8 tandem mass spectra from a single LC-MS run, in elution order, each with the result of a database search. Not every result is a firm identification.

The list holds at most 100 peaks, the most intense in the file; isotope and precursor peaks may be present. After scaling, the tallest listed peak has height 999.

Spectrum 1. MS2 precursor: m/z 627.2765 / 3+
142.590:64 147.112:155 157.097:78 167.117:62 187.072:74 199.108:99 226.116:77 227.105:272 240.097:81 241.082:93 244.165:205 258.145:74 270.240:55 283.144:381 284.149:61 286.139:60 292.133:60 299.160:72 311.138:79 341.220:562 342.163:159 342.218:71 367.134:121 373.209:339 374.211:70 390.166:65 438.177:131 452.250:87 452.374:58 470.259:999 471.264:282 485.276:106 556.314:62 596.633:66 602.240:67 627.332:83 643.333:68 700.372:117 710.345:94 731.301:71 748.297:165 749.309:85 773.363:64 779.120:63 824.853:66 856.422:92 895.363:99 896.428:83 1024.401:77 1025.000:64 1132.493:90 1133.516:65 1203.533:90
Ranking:
1) FYN[+0.9840]NHAFEEQEPPEK, probability 50%
2) FYNN[+0.9840]HAFEEQEPPEK, probability 45%
Taxon: Homo sapiens
Peak assignments (best match): 147.112 y1, 373.209 y3, 470.259 y4, 1132.493 y9, 1203.533 y10, 311.138 b2, 748.297 b6, 895.363 b7, 1024.401 b8, 258.145 y2-H2O, 452.250 y4-H2O, 710.345 y6-NH3, 283.144 a2, 367.134 int(N[+0.9840]NH), 284.149 a2 isotope, 374.211 y3 isotope, 471.264 y4 isotope

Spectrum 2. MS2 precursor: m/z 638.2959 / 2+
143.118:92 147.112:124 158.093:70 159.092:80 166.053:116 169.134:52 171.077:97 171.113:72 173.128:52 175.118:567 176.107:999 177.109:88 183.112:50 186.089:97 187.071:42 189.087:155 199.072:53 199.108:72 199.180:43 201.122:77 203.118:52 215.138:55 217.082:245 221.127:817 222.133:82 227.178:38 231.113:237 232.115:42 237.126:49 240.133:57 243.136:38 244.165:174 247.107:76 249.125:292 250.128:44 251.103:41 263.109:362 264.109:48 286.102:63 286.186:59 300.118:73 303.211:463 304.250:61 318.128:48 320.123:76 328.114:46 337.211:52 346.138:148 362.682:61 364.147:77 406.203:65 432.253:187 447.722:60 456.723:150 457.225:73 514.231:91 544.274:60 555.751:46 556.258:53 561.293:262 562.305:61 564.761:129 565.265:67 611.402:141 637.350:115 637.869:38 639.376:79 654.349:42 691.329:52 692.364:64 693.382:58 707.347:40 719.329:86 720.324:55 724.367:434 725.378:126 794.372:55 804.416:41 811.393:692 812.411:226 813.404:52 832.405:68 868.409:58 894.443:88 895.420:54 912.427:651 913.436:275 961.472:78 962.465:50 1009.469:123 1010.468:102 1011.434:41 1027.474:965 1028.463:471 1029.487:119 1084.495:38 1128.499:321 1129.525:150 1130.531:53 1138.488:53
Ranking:
1) FTDTSYEEKR, probability 99%
Taxon: Homo sapiens; Termini: one end was not made by the enzyme
Peak assignments: 175.118 y1, 303.211 y2, 432.253 y3, 561.293 y4, 724.367 y5, 362.682 y5(2+), 811.393 y6, 406.203 y6(2+), 912.427 y7, 456.723 y7(2+), 1027.474 y8, 514.231 y8(2+), 1128.499 y9, 564.761 y9(2+), 249.125 b2, 364.147 b3, 158.093 y1-NH3, 286.186 y2-NH3, 544.274 y4-NH3, 707.347 y5-NH3, 794.372 y6-NH3, 894.443 y7-H2O, 895.420 y7-NH3, 447.722 y7-H2O(2+), 1009.469 y8-H2O, 555.751 y9-H2O(2+), 556.258 y9-NH3(2+), 231.113 b2-H2O, 346.138 b3-H2O, 221.127 a2, 189.087 int(TS), 199.072 int(TD-H2O), 217.082 int(TD), 251.103 int(SY), 300.118 int(TDT-H2O), 318.128 int(TDT), 222.133 a2 isotope, 232.115 b2-H2O isotope, 250.128 b2 isotope, 457.225 y7(2+) isotope, 565.265 y9(2+) isotope, 913.436 y7 isotope, 1010.468 y8-H2O isotope

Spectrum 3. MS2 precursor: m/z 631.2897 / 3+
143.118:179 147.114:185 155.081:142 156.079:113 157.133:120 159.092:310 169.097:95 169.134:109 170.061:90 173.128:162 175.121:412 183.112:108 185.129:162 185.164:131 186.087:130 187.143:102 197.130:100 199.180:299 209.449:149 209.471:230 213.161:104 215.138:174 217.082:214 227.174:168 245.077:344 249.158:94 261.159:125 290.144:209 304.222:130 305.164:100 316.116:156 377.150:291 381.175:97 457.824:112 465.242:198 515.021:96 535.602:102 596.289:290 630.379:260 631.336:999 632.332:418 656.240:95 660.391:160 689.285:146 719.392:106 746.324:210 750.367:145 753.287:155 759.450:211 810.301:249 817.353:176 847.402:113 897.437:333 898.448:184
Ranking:
1) DVLHMPGFLAGPC[+57.0215]DM[+15.9949]SK as its M+1 isotope, probability 99%
Taxon: Homo sapiens
Peak assignments: 147.114 y1, 381.175 y3, 656.240 y5, 753.287 y6, 377.150 y6(2+), 810.301 y7, 465.242 b4, 596.289 b5, 750.367 b7, 897.437 b8, 817.353 y8-CH4SO, 898.448 b8 isotope

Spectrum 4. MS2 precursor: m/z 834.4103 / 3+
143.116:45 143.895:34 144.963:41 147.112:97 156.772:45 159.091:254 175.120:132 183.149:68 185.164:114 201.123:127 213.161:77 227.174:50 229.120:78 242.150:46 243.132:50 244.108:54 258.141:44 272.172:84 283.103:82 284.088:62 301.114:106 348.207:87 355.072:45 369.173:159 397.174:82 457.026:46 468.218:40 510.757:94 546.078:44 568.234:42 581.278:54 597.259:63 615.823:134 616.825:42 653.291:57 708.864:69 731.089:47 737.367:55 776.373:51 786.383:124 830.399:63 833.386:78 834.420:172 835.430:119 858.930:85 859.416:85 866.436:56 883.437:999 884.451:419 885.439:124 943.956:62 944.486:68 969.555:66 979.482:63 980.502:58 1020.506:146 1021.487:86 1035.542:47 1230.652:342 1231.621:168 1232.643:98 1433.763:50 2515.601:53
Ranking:
1) QGDLEAGLGWGWPLHPGSNQGAPR as its M+1 isotope, probability 99%
Taxon: Homo sapiens
Peak assignments: 175.120 y1, 272.172 y2, 786.383 y8, 883.437 y9, 1020.506 y10, 510.757 y10(2+), 1230.652 y12, 615.823 y12(2+), 708.864 y13(2+), 737.367 y14(2+), 830.399 y15(2+), 858.930 y16(2+), 943.956 y18(2+), 979.482 y19(2+), 301.114 b3, 283.103 b3-H2O, 284.088 b3-NH3, 397.174 b4-NH3, 597.259 b6-NH3, 653.291 b7-H2O, 201.123 int(DL-CO), 229.120 int(DL), 242.150 int(AGL), 243.132 int(LE), 244.108 int(GW), 159.091 W immonium

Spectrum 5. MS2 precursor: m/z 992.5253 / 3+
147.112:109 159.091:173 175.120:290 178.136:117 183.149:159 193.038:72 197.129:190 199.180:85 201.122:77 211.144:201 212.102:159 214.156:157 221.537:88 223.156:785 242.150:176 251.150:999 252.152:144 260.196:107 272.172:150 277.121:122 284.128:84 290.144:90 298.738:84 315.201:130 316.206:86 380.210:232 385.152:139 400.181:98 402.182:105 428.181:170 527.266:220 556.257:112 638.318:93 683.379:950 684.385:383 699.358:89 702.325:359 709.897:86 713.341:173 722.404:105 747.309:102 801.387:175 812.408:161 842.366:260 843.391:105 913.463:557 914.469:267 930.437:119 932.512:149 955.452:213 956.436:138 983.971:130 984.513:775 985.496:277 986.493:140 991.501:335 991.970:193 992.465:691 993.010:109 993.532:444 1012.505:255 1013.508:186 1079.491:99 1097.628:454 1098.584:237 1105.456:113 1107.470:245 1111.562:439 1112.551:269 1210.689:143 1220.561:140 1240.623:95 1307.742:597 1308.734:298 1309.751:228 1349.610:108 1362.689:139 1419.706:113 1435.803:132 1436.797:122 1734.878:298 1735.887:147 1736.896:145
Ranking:
1) HLFEWELGVKPSDQPLLATEPSLNPR as its M+2 isotope, probability 98%
Taxon: Homo sapiens
Peak assignments: 175.120 y1, 272.172 y2, 683.379 y6, 913.463 y8, 984.513 y9, 1210.689 y11, 1307.742 y12, 1435.803 y13, 1734.878 y16, 251.150 b2, 527.266 b4, 713.341 b5, 955.452 b7, 1012.505 b8, 1111.562 b9, 709.897 y13-NH3(2+), 380.210 b3-H2O, 223.156 a2, 183.149 int(PL-CO), 201.122 int(SL), 211.144 int(PL), 212.102 int(NP), 277.121 int(FE), 428.181 int(PSDQ), 638.318 int(PSDQPL), 159.091 W immonium, 252.152 b2 isotope, 684.385 y6 isotope, 914.469 y8 isotope, 1013.508 b8 isotope, 1436.797 y13 isotope, 1735.887 y16 isotope, 1736.896 y16 2nd isotope

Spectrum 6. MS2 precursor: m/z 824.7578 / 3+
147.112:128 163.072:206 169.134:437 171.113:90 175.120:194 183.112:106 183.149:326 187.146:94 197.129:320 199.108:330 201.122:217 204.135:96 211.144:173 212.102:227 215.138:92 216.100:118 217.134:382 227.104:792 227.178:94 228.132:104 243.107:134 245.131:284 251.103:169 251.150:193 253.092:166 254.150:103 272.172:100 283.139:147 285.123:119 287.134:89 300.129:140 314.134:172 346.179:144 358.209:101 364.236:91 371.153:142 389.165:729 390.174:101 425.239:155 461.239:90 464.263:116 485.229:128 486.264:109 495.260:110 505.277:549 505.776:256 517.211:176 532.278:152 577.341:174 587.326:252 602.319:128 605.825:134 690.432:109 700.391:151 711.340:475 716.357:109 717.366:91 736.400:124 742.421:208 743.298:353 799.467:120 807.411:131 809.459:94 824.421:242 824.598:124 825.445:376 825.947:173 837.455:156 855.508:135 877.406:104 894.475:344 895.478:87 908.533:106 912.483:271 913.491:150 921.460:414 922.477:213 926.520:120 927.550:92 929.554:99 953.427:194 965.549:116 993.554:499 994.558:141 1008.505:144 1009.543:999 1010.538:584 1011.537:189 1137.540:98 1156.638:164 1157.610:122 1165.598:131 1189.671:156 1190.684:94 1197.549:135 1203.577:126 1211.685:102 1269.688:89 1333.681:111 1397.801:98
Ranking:
1) TPFVSPLLASQSLSIGNQVGSPESG, probability 85%
2) anything else, probability 15%
Taxon: Homo sapiens; Termini: one end was not made by the enzyme
Peak assignments: 163.072 y2, 389.165 y4, 199.108 b2, 346.179 b3, 532.278 b5, 742.421 b7, 855.508 b8, 926.520 b9, 371.153 y4-H2O, 908.533 b9-H2O, 171.113 a2

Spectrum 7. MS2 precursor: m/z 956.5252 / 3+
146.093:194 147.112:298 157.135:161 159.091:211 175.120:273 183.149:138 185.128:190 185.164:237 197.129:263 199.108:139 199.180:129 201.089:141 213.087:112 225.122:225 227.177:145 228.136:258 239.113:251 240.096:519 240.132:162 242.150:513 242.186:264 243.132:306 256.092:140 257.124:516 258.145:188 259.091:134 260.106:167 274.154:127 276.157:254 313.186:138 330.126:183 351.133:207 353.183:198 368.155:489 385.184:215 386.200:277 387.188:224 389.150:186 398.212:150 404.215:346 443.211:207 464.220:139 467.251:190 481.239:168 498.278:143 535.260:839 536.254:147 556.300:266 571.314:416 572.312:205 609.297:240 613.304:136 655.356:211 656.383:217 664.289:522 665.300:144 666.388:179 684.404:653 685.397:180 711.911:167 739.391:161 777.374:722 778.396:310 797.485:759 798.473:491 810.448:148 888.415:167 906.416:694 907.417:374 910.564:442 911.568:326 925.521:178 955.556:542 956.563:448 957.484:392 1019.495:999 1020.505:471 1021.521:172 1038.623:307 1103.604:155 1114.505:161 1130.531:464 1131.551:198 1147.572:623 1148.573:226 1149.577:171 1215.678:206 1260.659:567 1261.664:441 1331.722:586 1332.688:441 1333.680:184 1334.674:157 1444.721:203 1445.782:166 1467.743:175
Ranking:
1) LKAEELLLQQQQLALQLELEMQEK as its M+1 isotope, probability 95%
Taxon: Homo sapiens
Peak assignments: 147.112 y1, 276.157 y2, 404.215 y3, 535.260 y4, 664.289 y5, 777.374 y6, 906.416 y7, 1019.495 y8, 1147.572 y9, 1260.659 y10, 242.186 b2, 571.314 b5, 684.404 b6, 797.485 b7, 910.564 b8, 1038.623 b9, 711.911 b12(2+), 258.145 y2-H2O, 386.200 y3-H2O, 387.188 y3-NH3, 888.415 y7-H2O, 1130.531 y9-NH3, 778.396 y13-NH3(2+), 666.388 b6-H2O, 157.135 int(LA-CO), 185.128 int(LA), 199.180 int(LL-CO), 201.089 int(AE), 227.177 int(LL), 242.150 int(LQ), 257.124 int(QQ), 259.091 int(EE), 260.106 int(MQ), 313.186 int(QLA), 385.184 int(QQQ), 389.150 int(EMQ), 572.312 b5 isotope, 907.417 y7 isotope, 911.568 b8 isotope, 1020.505 y8 isotope, 1148.573 y9 isotope, 1149.577 y9 2nd isotope, 1261.664 y10 isotope

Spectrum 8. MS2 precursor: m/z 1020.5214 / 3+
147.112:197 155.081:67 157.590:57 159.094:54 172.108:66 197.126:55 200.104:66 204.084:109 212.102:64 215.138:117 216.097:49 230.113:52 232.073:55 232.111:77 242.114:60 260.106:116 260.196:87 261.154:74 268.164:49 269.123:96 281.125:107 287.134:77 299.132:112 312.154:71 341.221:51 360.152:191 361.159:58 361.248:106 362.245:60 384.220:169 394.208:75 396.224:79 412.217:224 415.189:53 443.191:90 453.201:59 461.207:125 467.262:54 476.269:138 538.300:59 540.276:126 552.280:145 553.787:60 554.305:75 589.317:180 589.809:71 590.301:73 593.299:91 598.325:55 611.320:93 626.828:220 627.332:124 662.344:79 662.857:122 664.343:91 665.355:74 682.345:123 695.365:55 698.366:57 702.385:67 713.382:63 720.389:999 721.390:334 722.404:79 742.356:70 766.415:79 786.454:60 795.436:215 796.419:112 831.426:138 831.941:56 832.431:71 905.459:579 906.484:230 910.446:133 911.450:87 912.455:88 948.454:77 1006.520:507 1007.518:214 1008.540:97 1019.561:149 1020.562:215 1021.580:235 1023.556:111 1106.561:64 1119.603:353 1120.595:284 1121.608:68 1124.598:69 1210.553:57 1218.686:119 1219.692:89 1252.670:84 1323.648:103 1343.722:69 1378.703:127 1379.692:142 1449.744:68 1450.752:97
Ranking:
1) SGPGIQAAIDLTAGAAGGTAC[+57.0215]VLTGQPFDTIK as its M+1 isotope, probability 99%
Taxon: Homo sapiens
Peak assignments: 147.112 y1, 260.196 y2, 361.248 y3, 476.269 y4, 720.389 y6, 905.459 y8, 1006.520 y9, 1119.603 y10, 1218.686 y11, 1378.703 y12, 1449.744 y13, 242.114 b3, 299.132 b4, 412.217 b5, 540.276 b6, 611.320 b7, 682.345 b8, 795.436 b9, 910.446 b10, 1023.556 b11, 1124.598 b12, 1252.670 b14, 702.385 y6-H2O, 831.426 y7-NH3, 281.125 b4-H2O, 394.208 b5-H2O, 593.299 b7-H2O, 664.343 b8-H2O, 1106.561 b12-H2O, 155.081 int(GP), 172.108 int(QA-CO), 197.126 int(LT-H2O), 200.104 int(QA), 212.102 int(GPG), 215.138 int(LT), 216.097 int(GGT), 230.113 int(TAG), 232.073 int(AC[+57.0215]), 232.111 int(C[+57.0215]V-CO), 260.106 int(C[+57.0215]V), 268.164 int(PGI), 269.123 int(TGQ-H2O), 287.134 int(TGQ), 360.152 int(PFD), 396.224 int(PGIQ), 467.262 int(PGIQA), 538.300 int(PGIQAA), 361.159 int(PFD) isotope, 721.390 y6 isotope, 832.431 y7-NH3 isotope, 911.450 b10 isotope, 912.455 b10 2nd isotope, 1007.518 y9 isotope, 1219.692 y11 isotope, 1450.752 y13 isotope

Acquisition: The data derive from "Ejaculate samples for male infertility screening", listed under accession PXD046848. The sample derives from Homo sapiens. Cleavage enzyme: trypsin. The instrument in this experiment was Q Exactive HF.